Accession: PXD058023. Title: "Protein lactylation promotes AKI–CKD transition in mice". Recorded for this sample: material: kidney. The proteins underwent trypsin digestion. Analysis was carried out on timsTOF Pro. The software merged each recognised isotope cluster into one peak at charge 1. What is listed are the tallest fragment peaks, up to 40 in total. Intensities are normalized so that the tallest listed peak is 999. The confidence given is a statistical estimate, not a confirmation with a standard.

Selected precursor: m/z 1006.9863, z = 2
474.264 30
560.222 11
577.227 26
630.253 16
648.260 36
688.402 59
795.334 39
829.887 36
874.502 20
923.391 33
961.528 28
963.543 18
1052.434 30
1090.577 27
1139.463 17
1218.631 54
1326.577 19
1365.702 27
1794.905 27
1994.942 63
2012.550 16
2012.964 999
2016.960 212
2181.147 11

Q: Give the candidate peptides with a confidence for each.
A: SMTQEAFQESSVK(hib)ELGR (90%)

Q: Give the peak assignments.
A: 474.264: y4 | 688.402: y5 | 874.502: y7 | 961.528: y8 | 1090.577: y9 | 1218.631: y10 | 1365.702: y11 | 1794.905: y15 | 577.227: b5 | 648.260: b6 | 795.334: b7 | 923.391: b8 | 1052.434: b9 | 1139.463: b10 | 630.253: b6-H2O | 2012.964: prec

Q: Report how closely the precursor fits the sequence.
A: That is an error of +3.0 ppm, since the calculated m/z is 1006.9833.